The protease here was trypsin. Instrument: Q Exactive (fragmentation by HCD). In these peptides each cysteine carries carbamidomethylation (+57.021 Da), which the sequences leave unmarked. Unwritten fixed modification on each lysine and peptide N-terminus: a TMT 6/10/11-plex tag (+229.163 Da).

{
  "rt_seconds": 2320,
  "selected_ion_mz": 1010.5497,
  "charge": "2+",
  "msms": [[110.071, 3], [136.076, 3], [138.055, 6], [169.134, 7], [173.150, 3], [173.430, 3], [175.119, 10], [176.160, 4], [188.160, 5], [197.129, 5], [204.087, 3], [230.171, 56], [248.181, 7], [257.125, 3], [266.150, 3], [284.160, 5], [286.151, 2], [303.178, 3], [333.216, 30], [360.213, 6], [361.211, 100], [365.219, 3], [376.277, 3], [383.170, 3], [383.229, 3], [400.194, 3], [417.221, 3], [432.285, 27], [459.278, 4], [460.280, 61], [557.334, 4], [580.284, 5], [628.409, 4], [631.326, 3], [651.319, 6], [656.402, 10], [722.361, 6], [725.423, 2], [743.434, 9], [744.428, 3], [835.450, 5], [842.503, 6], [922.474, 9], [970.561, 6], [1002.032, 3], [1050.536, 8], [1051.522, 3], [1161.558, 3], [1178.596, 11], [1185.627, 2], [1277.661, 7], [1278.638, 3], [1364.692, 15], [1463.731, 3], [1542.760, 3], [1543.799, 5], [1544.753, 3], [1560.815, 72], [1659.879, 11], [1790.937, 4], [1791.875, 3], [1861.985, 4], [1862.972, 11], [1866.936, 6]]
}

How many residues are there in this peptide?
Peptide length = 16 residues.

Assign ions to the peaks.
y1 +R	175.119
y2 +Q	303.178
y3 +N	417.221
y4 +Y	580.284
y5 +A	651.319
y6 +A	722.361
y7 +L	835.450
y8 +S	922.474
y9 +Q	1050.536
y10 +Q	1178.596
y11 +V	1277.661
y12 +S	1364.692
y14 +PV	1560.815
y15 +V	1659.879
b1 +M	361.211
b2 +V	460.280
b3 +P	557.334
b4 +V	656.402
b5 +S	743.434
b6 +V	842.503
b7 +Q	970.561
y2-NH3	286.151
y3-NH3	400.194
y10-NH3	1161.558
y14-NH3	1543.799
b5-H2O	725.423
a1	333.216
a2	432.285
a4	628.409
prec-NH3++	1002.032
int(VP-CO)	169.134
int(VP)	197.129
int(QQ)	257.125
int(PVS-H2O)	266.150
int(PVS)	284.160
int(VPVS)	383.229
immonium Y	136.076
tag ion	230.171

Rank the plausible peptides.
MVPVSVQQSLAAYNQR, probability 0.99

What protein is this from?
Programmed cell death 6-interacting protein (PDCD6IP, Q8WUM4), residues 358 to 373.

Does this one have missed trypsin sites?
No missed cleavages.